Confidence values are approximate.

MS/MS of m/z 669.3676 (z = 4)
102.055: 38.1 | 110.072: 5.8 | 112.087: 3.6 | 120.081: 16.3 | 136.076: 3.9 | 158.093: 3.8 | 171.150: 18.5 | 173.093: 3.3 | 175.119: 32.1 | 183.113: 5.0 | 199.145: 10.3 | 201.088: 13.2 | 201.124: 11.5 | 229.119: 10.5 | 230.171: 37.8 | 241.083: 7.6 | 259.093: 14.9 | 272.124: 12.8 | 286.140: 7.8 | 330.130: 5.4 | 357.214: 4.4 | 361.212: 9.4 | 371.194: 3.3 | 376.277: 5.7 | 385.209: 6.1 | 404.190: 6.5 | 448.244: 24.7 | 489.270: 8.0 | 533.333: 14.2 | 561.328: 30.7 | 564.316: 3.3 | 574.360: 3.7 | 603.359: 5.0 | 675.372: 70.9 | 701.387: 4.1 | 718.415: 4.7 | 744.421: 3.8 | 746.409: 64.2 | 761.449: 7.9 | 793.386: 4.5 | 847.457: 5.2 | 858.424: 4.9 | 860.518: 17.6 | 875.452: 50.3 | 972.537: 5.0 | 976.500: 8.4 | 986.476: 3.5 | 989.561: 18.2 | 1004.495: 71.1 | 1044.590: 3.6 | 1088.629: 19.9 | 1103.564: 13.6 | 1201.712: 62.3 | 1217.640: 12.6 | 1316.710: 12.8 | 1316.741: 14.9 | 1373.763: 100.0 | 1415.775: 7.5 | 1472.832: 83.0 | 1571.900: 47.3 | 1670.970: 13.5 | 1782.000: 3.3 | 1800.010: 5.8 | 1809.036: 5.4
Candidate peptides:
1. (tmt)-MSINAEEVVVGDLVEVK(tmt)GGDR [99%]
Mods: a TMT 6/10/11-plex tag on the N-terminus and a TMT 6/10/11-plex tag on K17
Calculated mass: 2673.4413 Da
Error: -0.0 ppm
Bond coverage: 18 of 20
From protein: Sodium/potassium-transporting ATPase subunit alpha-1 (ATP1A1, P05023)
Species: Homo sapiens
Precursor neutral mass: 2673.441 Da
Matched peaks: 102.055: imm(E) | 112.087: imm(R-NH3) | 158.093: y1-NH3 | 171.150: int VV-CO | 173.093: int AE-CO | 175.119: y1 | 183.113: int SI-H2O | 199.145: int VV | 201.088: int AE | 201.124: int SI | 229.119: int EV | 230.171: intact tag | 241.083: int EE-H2O | 259.093: int EE | 272.124: int VGD | 286.140: int GDL | 330.130: int AEE | 361.212: b1 | 371.194: int VVGD | 385.209: int VGDL | 404.190: y4 | 448.244: b2 | 533.333: a3 | 561.328: b3 | 675.372: b4 | 718.415: a5 | 744.421: y5-NH3 | 746.409: b5 | 761.449: y5 | 847.457: a6 | 858.424: b6-NH3 | 860.518: y6 | 875.452: b6 | 972.537: y7-NH3 | 976.500: a7 | 986.476: b7-H2O | 989.561: y7 | 1004.495: b7 | 1088.629: y8 | 1103.564: b8 | 1201.712: y9 | 1316.741: y10 | 1373.763: y11 | 1472.832: y12 | 1571.900: y13 | 1670.970: y14 | 1782.000: y15-H2O | 1800.010: y15

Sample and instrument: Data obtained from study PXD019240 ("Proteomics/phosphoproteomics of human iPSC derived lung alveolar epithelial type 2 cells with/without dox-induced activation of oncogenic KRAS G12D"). The sample comes from Homo sapiens. The proteins had been digested by trypsin. MS instrument: Q Exactive HF-X. Where isotope peaks gave a fragment's charge, it was converted to its singly charged m/z.